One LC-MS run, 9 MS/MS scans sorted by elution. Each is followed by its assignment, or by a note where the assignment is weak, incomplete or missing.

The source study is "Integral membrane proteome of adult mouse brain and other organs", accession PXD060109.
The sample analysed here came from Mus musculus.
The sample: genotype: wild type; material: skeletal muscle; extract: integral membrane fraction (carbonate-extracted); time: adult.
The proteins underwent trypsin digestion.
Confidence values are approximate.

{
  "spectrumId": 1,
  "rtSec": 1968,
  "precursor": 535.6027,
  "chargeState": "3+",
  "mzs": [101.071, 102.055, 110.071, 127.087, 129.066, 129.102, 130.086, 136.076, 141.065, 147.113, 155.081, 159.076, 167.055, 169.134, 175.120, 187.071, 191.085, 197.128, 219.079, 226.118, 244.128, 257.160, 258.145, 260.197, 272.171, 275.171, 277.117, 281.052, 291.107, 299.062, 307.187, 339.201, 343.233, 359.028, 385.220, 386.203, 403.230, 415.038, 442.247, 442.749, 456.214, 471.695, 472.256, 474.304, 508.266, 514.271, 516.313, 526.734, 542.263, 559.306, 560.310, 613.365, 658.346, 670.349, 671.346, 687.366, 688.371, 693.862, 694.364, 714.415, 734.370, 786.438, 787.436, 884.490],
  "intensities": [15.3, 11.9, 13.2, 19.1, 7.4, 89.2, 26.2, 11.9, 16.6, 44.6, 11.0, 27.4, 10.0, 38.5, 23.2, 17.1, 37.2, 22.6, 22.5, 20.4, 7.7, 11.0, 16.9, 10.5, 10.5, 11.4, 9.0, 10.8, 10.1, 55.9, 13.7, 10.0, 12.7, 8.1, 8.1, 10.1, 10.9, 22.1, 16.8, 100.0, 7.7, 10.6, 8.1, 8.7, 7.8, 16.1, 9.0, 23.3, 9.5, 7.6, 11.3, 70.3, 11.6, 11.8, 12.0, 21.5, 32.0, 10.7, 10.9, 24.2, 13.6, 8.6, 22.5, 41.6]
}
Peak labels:
y1 147.11
y2 275.17
y3 403.23
y4 516.31
y5 613.37
y5^2 307.19
y6 714.42
y11^2 658.35
y12^2 693.86
b2 219.08
y1-H2O 129.10
y1-NH3 130.09
y2-H2O 257.16
y2-NH3 258.15
y3-H2O 385.22
y3-NH3 386.20
b2-CH4SO 155.08
b3-CH4SO 226.12
a2 191.09
prec-CH4SO^3 514.27
internal AAT 244.13
internal PLQ 339.20
immonium Q 101.07
immonium E 102.06
y12^2 M+1 694.36
Peptide matches:
* M[Oxidation]AATEQDKTPLQQK (99%)
Calculated monoisotopic mass: 1603.7876 Da | Intensity explained: 42% | Protein: Sarcoplasmic/endoplasmic reticulum calcium ATPase 1 (Atp2a1, Q8R429) | Cleavage: one end was not made by the enzyme

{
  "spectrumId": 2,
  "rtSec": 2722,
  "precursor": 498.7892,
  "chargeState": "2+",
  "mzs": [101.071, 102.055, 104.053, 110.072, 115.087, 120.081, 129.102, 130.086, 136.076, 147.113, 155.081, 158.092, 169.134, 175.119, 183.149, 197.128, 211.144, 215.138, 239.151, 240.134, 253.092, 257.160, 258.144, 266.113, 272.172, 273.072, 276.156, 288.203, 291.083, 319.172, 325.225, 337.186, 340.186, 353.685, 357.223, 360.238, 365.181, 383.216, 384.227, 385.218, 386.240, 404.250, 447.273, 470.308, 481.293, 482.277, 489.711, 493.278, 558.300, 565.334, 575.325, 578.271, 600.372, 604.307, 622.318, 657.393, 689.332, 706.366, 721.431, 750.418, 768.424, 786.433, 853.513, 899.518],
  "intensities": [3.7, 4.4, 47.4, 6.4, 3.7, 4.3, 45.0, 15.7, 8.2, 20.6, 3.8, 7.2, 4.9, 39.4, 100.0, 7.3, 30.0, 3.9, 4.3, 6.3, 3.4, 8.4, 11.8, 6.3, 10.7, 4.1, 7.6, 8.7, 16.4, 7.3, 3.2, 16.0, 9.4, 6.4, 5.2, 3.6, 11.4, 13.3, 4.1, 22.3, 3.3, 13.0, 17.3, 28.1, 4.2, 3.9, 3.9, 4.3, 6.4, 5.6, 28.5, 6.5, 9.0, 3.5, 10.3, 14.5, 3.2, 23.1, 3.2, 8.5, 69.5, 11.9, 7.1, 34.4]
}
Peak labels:
y1 147.11
y2 276.16
y3 404.25
y6 786.43
b2 211.14
b6 721.43
y1-H2O 129.10
y1-NH3 130.09
y2-H2O 258.14
y3-H2O 386.24
y6-H2O 768.42
a2 183.15
immonium E 102.06
Peptide matches:
* IPK[Formyl]EPKEK (35%)
* IPEK[Formyl]PKEK (10%)
* IPKEPK[Formyl]EK (10%)

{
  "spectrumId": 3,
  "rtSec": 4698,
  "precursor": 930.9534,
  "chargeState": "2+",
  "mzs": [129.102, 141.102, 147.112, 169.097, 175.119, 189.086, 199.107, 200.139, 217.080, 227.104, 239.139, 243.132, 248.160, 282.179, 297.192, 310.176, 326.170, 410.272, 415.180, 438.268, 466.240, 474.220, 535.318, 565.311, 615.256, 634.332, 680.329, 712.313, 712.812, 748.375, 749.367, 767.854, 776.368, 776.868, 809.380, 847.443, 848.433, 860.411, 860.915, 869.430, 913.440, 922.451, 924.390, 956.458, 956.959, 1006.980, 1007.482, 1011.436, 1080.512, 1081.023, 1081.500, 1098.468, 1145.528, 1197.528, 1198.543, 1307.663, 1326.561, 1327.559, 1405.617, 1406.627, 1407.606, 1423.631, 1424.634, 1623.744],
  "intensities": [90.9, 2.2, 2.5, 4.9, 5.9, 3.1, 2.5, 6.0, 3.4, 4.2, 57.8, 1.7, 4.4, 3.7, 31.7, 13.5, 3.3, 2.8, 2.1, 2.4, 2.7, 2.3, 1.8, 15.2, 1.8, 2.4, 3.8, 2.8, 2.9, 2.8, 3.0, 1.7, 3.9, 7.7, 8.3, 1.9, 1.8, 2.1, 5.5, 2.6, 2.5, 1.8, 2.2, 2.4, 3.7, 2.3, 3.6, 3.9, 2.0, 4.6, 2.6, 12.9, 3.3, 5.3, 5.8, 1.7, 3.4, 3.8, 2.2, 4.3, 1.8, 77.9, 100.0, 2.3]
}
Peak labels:
y1 175.12
y3 466.24
y4 565.31
y5 680.33
y6 809.38
y7 924.39
y8 1011.44
y9 1098.47
y10 1197.53
y11 1326.56
y12 1423.63
y12^2 712.31
y13^2 776.37
y15^2 860.41
b2 239.14
b3 310.18
b4 438.27
b5 535.32
y12-H2O 1405.62
y12-NH3 1406.63
y13-NH3^2 767.85
a3 282.18
a4 410.27
prec-NH3^2 922.45
internal PA-CO 141.10
internal PA 169.10
internal PE-CO 199.11
internal AK 200.14
internal PE 227.10
internal PAK 297.19
internal PEV 326.17
y12^2 M+1 712.81
y11 M+1 1327.56
y12 M+1 1424.63
Peptide matches:
* [Formyl]-LPAKPEVSSDEDVQYR (90%)
Calculated monoisotopic mass: 1859.8901 Da | Intensity explained: 69% | Protein: Trifunctional enzyme subunit alpha, mitochondrial (Hadha, Q8BMS1)

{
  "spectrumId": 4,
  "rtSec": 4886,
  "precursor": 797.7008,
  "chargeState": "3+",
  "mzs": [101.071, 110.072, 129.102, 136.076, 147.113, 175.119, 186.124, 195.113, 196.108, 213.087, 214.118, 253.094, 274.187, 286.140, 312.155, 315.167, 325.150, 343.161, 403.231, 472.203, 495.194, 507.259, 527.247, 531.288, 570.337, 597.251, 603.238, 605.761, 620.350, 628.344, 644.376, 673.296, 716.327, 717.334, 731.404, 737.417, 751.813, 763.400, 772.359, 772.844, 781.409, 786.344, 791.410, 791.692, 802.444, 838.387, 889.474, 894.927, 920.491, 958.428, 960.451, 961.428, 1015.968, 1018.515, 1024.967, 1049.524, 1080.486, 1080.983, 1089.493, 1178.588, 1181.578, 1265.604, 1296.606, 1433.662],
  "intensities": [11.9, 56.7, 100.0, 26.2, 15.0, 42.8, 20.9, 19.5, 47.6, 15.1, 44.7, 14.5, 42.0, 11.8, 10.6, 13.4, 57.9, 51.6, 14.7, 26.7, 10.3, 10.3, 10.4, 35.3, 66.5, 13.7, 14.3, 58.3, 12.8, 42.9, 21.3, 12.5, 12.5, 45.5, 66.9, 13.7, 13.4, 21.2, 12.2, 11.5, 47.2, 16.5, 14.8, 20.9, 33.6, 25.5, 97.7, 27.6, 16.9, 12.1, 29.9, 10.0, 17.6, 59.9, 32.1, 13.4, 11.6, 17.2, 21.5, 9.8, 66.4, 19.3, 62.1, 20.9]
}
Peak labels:
y1 175.12
y2 274.19
y3 403.23
y4 531.29
y5 644.38
y6 731.40
y7 802.44
y8 889.47
y9 1018.52
y10 1181.58
y11 1296.61
y12 1433.66
y12^2 717.33
y14^2 838.39
y15^2 894.93
y16^2 960.45
y17^2 1024.97
y18^2 1089.49
b2 214.12
b3 343.16
b4 472.20
b5 603.24
b6 716.33
b8 958.43
b10^2 605.76
b12^2 751.81
y13-H2O^2 772.36
y13-NH3^2 772.84
y17-H2O^2 1015.97
y18-H2O^2 1080.49
y18-NH3^2 1080.98
b2-H2O 196.11
b3-H2O 325.15
b10-NH3^2 597.25
a2 186.12
a3 315.17
prec-H2O^3 791.69
internal HD 253.09
internal NQHD 495.19
immonium Q 101.07
immonium H 110.07
immonium Y 136.08
Peptide matches:
* [Formyl]-GKEEMLNQHDYESASLQEVR (85%)
Calculated monoisotopic mass: 2390.0809 Da | Intensity explained: 72% | Protein: Alpha-actinin-3 (Actn3, O88990)

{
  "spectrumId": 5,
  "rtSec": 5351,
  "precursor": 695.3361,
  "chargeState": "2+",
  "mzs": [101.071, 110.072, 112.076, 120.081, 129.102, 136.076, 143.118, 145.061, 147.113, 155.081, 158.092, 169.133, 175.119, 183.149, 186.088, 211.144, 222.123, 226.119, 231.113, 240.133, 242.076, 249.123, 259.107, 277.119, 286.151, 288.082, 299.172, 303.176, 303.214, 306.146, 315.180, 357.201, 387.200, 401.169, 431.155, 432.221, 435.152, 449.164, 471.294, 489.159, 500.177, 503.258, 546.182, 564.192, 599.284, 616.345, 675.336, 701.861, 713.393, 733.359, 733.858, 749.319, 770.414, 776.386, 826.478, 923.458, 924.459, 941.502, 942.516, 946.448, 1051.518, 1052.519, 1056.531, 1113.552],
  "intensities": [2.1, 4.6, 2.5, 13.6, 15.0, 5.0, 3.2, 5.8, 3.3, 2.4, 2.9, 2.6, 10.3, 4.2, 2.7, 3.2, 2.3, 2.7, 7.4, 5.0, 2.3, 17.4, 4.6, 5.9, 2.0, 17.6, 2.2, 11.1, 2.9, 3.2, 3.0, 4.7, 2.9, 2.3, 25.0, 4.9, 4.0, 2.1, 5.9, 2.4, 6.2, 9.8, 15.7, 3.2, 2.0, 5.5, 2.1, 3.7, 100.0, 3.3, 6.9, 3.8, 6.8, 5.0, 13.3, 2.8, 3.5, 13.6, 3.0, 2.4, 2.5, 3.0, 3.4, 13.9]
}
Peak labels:
y1 175.12
y2 303.18
y3 432.22
y4 503.26
y5 616.35
y6 713.39
y6^2 357.20
y7 826.48
y8 941.50
y9 1113.55
b2 277.12
b3 449.16
b4 564.19
y1-NH3 158.09
y2-NH3 286.15
b2-H2O 259.11
b3-H2O 431.16
b4-H2O 546.18
a2 249.12
internal LP-CO 183.15
internal LP 211.14
internal D[Carbamidomethyl]D 288.08
internal D[Carbamidomethyl]DL 401.17
internal FD[Carbamidomethyl]D 435.15
immonium Q 101.07
immonium F 120.08
Peptide matches:
* EFD[Carbamidomethyl]DLPLAEQR (75%)

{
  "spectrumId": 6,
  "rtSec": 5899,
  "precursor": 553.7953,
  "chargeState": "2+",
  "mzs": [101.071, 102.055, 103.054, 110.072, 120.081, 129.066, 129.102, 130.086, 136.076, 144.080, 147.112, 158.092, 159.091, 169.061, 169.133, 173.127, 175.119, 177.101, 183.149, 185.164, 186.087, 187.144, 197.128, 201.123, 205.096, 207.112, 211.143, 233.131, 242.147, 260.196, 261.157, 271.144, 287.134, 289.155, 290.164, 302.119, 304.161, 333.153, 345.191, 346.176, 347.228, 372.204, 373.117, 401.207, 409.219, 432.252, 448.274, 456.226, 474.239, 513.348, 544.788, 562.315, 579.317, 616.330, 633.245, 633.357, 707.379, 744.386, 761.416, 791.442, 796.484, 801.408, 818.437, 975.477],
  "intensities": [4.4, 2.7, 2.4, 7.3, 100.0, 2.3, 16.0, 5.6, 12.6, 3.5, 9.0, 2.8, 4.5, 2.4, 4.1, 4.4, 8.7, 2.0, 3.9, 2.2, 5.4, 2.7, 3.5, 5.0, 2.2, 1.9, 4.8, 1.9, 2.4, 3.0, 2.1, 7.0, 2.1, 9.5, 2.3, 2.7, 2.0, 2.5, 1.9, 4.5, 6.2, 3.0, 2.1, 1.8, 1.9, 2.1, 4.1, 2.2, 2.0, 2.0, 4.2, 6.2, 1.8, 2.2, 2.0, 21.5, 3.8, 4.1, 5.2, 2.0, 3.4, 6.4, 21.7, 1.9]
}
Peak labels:
y1 147.11
y2 260.20
y3 347.23
y4 448.27
y5 562.32
y6 633.36
y7 761.42
y8 818.44
b2 289.16
b3 346.18
b4 474.24
y1-H2O 129.10
y1-NH3 130.09
y6-NH3 616.33
y7-NH3 744.39
y7-H2O^2 372.20
y8-NH3 801.41
y8-NH3^2 401.21
b2-H2O 271.14
b4-H2O 456.23
a2 261.16
prec-H2O^2 544.79
internal GQ-CO 158.09
internal SL-CO 173.13
internal FG-CO 177.10
internal GQ 186.09
internal SL 201.12
internal FG 205.10
internal ANT 287.13
internal FGQ 333.15
immonium Q 101.07
immonium F 120.08
Peptide matches:
* [Formyl]-IFGQANTSLK (80%)

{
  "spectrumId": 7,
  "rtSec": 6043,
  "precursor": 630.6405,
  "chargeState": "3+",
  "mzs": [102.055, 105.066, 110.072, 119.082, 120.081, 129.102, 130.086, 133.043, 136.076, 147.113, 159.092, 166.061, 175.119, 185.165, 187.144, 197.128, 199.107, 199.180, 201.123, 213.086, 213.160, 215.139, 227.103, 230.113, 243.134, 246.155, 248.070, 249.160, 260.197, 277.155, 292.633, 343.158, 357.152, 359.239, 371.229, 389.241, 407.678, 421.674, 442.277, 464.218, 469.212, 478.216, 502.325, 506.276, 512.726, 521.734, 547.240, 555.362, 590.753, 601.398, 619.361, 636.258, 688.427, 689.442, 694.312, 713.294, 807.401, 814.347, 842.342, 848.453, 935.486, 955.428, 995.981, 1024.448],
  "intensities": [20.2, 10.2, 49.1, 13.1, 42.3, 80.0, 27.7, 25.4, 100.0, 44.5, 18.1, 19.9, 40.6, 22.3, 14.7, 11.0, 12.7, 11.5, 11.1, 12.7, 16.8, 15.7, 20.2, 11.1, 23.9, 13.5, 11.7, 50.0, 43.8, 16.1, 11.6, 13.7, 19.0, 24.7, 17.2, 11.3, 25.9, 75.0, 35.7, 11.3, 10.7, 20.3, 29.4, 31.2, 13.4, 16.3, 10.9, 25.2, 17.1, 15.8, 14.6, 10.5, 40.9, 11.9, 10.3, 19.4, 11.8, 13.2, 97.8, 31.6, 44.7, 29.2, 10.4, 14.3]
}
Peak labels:
y1 147.11
y2 260.20
y3 389.24
y4 502.33
y5 601.40
y6 688.43
y7 848.45
y8 935.49
b1 166.06
b4^2 292.63
b5 713.29
b5^2 357.15
b6 842.34
b6^2 421.67
b7 955.43
b7^2 478.22
b8^2 521.73
y1-H2O 129.10
y1-NH3 130.09
y3-H2O 371.23
b7-H2O^2 469.21
b8-H2O 1024.45
b8-H2O^2 512.73
b10-H2O^2 636.26
a6 814.35
internal VL-CO 185.17
internal LS 201.12
internal VL 213.16
internal EL-CO 215.14
internal EL 243.13
internal SC[Carbamidomethyl] 248.07
immonium E 102.06
immonium H 110.07
immonium F 120.08
immonium C(cam) 133.04
Peptide matches:
* [Formyl]-HFRDEELSC[Carbamidomethyl]SVLELK (80%)

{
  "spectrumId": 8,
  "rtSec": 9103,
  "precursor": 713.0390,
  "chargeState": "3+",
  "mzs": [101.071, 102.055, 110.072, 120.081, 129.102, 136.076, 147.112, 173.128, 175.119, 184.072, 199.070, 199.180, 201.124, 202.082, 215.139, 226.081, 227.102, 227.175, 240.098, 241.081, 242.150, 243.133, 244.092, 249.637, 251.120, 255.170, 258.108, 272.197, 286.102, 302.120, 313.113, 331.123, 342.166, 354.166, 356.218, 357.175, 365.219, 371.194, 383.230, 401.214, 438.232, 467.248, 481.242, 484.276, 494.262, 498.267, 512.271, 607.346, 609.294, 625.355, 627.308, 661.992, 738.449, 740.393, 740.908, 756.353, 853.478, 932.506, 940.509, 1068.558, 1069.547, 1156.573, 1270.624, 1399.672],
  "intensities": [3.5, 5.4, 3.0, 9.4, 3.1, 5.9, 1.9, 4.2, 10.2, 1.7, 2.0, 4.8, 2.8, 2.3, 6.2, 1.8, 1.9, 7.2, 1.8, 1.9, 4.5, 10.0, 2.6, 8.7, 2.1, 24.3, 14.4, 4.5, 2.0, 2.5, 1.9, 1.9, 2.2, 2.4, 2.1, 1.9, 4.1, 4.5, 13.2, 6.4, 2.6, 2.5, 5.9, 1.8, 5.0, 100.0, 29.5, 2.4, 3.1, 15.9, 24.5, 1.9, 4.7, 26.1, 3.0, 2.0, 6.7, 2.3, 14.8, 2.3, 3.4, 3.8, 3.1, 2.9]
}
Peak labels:
y1 175.12
y3 401.21
y4 498.27
y4^2 249.64
y5 627.31
y6 740.39
y7 853.48
y8 940.51
y9 1069.55
y10 1156.57
y11 1270.62
y12 1399.67
b2 255.17
b3 383.23
b4 512.27
b5 625.36
b9 1068.56
y4-NH3 481.24
y5-H2O 609.29
b3-H2O 365.22
b4-H2O 494.26
b5-H2O 607.35
a2 227.18
a4 484.28
internal SL-CO 173.13
internal NS-H2O 184.07
internal SL 201.12
internal NS 202.08
internal EI-CO 215.14
internal EN-H2O 226.08
internal EP 227.10
internal QE-H2O 240.10
internal LQ 242.15
internal EI 243.13
internal EN 244.09
internal QE 258.11
internal ENS-H2O 313.11
internal ENS 331.12
internal EIL 356.22
internal LEN 357.18
internal LQE 371.19
immonium Q 101.07
immonium E 102.06
Peptide matches:
* [Formyl]-LLQEILENSESLLEPPER (80%)

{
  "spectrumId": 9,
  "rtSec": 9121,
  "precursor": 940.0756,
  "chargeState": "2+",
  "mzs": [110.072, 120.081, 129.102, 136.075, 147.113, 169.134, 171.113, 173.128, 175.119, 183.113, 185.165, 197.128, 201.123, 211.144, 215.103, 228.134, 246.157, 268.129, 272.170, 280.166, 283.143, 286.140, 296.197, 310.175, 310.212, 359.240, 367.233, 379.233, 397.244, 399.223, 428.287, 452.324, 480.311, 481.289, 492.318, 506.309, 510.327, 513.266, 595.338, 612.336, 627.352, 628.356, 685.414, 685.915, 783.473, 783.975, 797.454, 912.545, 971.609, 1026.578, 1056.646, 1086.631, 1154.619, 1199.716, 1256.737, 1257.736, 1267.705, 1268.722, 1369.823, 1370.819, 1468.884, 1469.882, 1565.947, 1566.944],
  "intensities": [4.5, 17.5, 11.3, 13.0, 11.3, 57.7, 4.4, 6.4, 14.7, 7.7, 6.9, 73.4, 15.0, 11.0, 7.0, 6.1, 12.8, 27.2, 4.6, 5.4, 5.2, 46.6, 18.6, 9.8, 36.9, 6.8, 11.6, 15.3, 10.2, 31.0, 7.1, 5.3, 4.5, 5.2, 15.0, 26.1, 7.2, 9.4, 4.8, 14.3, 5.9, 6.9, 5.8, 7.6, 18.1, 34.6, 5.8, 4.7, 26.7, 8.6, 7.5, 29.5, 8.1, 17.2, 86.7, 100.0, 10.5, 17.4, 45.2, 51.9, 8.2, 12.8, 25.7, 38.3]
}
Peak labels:
y1 175.12
y2 246.16
y3 359.24
y4 506.31
y8 971.61
y9 1086.63
y10 1199.72
y11 1256.74
y12 1369.82
y12^2 685.41
y13 1468.88
y14 1565.95
y14^2 783.47
b2 201.12
b5 510.33
b2-H2O 183.11
b3-H2O 296.20
b5-H2O 492.32
a2 173.13
internal GLD 286.14
internal LPV 310.21
internal PVIG 367.23
internal SLPV 397.24
internal IGLD 399.22
immonium F 120.08
y12^2 M+1 685.92
y11 M+1 1257.74
y12 M+1 1370.82
y13 M+1 1469.88
y14 M+1 1566.94
Peptide matches:
* ISLPVIGLDE[Dehydrated]LLKFIAR (75%)
* ISLPVIGLD[Dehydrated]ELLKFIAR (10%)
Protein: Sarcoplasmic/endoplasmic reticulum calcium ATPase 1 (Atp2a1, Q8R429)